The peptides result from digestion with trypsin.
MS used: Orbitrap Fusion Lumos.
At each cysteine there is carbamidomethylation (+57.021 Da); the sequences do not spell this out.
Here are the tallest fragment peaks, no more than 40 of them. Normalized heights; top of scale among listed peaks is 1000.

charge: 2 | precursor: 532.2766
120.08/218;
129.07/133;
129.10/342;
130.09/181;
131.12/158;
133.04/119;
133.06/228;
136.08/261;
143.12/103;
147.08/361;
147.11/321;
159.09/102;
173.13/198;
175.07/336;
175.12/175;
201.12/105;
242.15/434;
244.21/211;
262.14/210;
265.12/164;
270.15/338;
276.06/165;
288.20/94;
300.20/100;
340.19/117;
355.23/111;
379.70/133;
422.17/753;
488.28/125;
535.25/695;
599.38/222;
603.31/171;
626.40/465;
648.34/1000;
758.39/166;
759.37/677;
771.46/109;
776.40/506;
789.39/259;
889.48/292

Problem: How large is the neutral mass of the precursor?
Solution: The calculation (m/z − 1.00728) × 2 returns 1062.539 Da.

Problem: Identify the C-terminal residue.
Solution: Lysine, i.e. K.

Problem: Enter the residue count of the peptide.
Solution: Residues: 9.

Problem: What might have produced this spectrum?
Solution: SSLQLLCDK
Match probability: 0.99

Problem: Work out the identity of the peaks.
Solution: 129.10 [y1-H2O], 130.09 [y1-NH3], 133.04 [immonium C(cam)], 147.08 [a2], 147.11 [y1], 173.13 [SL-CO internal], 175.07 [b2], 201.12 [SL internal], 242.15 [LQ internal], 262.14 [y2], 270.15 [b3-H2O], 276.06 [CD internal], 355.23 [LQL internal], 379.70 [y6-H2O++], 422.17 [y3], 535.25 [y4], 648.34 [y5], 758.39 [y6-H2O], 759.37 [y6-NH3], 776.40 [y6], 889.48 [y7]

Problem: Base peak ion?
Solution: The identity of the m/z 648.34 peak is y5: the last 5 residues (LLCDK), charge 1+.